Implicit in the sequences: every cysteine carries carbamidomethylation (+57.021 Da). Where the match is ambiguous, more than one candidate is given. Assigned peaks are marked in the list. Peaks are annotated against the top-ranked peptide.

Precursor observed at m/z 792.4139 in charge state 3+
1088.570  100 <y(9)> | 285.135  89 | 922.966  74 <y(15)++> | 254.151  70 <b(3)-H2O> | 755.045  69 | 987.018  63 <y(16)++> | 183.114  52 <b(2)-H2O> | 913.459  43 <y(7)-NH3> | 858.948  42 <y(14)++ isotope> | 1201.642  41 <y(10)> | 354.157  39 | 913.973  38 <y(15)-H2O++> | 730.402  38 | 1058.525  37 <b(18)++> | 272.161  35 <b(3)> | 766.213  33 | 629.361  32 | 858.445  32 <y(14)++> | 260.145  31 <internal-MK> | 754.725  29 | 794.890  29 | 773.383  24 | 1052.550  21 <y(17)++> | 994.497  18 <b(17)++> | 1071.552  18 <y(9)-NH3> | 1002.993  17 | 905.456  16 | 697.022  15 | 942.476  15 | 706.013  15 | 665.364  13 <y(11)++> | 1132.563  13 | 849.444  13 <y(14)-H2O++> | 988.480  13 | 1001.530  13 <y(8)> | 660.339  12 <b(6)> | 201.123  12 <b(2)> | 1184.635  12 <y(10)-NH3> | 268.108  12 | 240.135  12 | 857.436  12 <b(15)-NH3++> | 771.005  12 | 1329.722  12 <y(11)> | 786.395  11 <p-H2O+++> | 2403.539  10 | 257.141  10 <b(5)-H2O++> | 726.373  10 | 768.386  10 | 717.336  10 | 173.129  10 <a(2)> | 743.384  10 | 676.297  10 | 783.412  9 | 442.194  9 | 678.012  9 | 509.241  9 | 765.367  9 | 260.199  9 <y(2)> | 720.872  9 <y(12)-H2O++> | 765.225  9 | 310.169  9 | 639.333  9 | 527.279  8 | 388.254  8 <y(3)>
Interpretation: ISAMKEEKEQLSAERQEQIK (99%)
Monoisotopic mass: 2374.2162 Da | Matched intensity: 57% | Bond coverage: 11 of 19 | Neutral mass: 2374.220 Da | Order not fixed by the main ion series: I1-S2, E7-E9, A13-E17, I19-K20

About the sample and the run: The sample was prepared from Homo sapiens. Recorded for this sample: material: cultured colon cancer cells; method: Q Exactive LC-MS/MS. Cleavage enzyme: trypsin. Ions fragmented via HCD.